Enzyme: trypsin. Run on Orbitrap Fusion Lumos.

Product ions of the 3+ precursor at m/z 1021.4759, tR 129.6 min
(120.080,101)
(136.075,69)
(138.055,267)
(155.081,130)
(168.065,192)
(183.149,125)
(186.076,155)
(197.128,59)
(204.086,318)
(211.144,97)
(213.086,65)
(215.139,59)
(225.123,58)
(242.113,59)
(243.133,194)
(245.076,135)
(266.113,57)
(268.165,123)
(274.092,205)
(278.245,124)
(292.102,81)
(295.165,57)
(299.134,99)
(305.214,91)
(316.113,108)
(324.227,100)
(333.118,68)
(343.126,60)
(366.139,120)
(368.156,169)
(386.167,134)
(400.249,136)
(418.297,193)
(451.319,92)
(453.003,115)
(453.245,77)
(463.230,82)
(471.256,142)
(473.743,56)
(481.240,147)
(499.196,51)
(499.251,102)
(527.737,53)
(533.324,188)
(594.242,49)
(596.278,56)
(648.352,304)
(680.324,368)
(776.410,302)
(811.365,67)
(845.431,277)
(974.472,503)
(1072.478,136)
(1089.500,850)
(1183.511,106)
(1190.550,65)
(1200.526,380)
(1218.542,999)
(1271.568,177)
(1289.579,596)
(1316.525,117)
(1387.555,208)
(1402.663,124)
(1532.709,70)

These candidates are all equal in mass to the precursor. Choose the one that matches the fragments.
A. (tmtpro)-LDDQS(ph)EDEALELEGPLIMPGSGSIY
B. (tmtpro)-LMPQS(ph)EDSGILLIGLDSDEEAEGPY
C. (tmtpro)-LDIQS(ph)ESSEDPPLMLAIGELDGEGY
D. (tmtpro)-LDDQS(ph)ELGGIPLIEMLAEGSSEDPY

(tmtpro)-LDDQS(ph)EDEALELEGPLIMPGSGSIY (A). Matched b and y ions by option: 9 for A, 1 for B, 2 for C and 4 for D.

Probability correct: 0.99
Explained peaks: 136.075 is Imm-Y; 155.081 is int(GP); 183.149 is int(PL-CO); 211.144 is int(PL); 215.139 is int(LE-CO); 225.123 is int(LE-H2O); 242.113 is int(PGS); 243.133 is int(LE); 245.076 is int(ED); 268.165 is int(GPL); 295.165 is y2; 299.134 is int(PGSG); 305.214 is intact tag; 316.113 is int(DEA); 324.227 is int(PLI); 386.167 is int(PGSGS); 418.297 is b1; 499.251 is int(PGSGSI); 533.324 is b2; 648.352 is b3; 680.324 is y7; 776.410 is b4; 811.365 is y8; 845.431 is b5-H3PO4; 974.472 is b6-H3PO4; 1089.500 is b7-H3PO4; 1218.542 is b8-H3PO4; 1289.579 is b9-H3PO4; 1316.525 is b8; 1387.555 is b9; 1402.663 is b10-H3PO4